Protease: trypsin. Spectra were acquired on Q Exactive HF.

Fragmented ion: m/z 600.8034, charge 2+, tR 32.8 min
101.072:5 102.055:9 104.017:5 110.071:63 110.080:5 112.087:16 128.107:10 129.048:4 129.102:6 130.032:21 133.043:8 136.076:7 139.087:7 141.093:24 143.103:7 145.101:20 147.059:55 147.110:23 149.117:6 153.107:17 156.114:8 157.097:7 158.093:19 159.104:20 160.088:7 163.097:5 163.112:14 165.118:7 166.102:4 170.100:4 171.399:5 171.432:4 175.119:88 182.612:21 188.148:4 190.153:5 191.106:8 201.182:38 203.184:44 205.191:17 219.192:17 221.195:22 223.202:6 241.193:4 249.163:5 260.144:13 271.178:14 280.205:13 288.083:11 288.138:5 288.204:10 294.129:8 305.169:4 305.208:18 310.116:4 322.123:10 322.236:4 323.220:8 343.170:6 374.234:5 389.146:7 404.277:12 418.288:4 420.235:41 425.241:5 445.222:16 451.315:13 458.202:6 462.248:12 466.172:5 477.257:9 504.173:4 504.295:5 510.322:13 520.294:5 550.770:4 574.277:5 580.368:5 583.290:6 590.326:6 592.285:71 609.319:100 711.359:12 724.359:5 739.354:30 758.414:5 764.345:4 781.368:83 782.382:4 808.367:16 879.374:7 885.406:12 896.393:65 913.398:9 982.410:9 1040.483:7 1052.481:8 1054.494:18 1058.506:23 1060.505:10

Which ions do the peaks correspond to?
mz,ion
112.087,R-NH3 immonium
158.093,y1-NH3
175.119,y1
271.178,y2-NH3
288.204,y2
420.235,b1
445.222,y3-NH3
462.248,y3
477.257,b2
574.277,b3-H2O
592.285,b3
609.319,y4
711.359,a4
739.354,b4
764.345,y6-NH3
781.368,y6
885.406,a5
913.398,b5

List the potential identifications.
1) [+304.2054]-DGDFC[+71.0371]IR	good

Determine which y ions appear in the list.
y1, y2, y3, y4 and y6.

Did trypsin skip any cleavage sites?
It has none.